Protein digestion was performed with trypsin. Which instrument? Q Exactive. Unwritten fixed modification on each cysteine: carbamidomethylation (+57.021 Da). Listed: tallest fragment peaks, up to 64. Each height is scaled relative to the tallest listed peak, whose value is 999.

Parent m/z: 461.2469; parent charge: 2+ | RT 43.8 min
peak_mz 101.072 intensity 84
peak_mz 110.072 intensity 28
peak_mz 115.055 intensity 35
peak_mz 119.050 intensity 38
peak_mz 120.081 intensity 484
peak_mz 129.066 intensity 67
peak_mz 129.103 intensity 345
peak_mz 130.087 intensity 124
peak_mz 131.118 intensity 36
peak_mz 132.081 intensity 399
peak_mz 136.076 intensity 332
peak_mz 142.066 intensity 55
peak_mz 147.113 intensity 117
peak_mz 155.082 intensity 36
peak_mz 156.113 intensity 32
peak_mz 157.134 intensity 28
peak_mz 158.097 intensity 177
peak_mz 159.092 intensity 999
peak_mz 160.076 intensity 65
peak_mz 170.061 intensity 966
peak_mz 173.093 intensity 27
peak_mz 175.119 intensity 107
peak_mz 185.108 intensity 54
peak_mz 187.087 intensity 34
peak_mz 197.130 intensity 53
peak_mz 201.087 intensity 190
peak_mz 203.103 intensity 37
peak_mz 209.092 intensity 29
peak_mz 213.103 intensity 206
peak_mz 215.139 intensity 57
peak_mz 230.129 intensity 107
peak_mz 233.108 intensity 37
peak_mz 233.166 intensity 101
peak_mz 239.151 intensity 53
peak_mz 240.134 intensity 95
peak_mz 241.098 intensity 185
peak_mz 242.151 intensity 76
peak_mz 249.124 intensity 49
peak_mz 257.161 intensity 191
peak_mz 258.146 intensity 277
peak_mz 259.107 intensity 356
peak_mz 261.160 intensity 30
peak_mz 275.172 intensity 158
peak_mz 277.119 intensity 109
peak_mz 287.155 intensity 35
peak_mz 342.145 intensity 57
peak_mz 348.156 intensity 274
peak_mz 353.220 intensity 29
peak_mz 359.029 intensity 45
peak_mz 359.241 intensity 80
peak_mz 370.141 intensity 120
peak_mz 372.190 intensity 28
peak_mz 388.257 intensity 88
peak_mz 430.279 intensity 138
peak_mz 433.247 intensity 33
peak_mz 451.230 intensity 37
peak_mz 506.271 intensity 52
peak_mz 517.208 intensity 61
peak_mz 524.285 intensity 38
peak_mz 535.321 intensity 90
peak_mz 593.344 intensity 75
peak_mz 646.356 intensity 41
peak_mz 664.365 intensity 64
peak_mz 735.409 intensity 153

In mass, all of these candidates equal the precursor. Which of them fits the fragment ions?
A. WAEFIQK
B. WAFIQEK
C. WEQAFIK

Answer: A

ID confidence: 99%
Explained peaks: imm(W) = 159.09, imm(F) = 120.08, y1-H2O = 129.10, y2-NH3 = 258.15, int. AEF = 348.16, y2-H2O = 257.16, y2 = 275.17, y6 = 735.41, y1-NH3 = 130.09, y1 = 147.11, a2 = 230.13, y4 = 535.32, y3 = 388.26, imm(Q) = 101.07, y5 = 664.37, y5-H2O = 646.36